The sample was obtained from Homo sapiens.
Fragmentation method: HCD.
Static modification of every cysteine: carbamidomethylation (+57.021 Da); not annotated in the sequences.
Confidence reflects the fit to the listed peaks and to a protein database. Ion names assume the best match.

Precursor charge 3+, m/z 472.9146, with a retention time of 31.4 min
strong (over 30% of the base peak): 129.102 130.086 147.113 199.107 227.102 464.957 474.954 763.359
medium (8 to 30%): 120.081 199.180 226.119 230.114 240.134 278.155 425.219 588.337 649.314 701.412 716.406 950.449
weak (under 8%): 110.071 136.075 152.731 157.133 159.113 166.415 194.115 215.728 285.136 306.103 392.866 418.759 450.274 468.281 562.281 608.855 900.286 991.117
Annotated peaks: imm. H (110.071), imm. F (120.081), y(1)-H2O (129.102), y(1)-NH3 (130.086), y(1) (147.113), a(2) (199.107), b(2) (227.102), y(2) (278.155), internal HF (285.136), y(3) (425.219), b(4)-H2O (450.274), b(4) (468.281), y(4) (562.281), y(5) (649.314), y(6) (763.359)
Proposed peptide: PEKLSVNSHFMK
Estimated confidence: very strong, 99%
Runners-up: -
Modified residues: none | Molecular formula: C63H101N17O18S | Precursor error: -0.8 ppm | Matched intensity: 59% | Protein: Acyl carrier protein, mitochondrial (NDUFAB1, O14561) | Protein positions: 95-106 | Protein's organism: Homo sapiens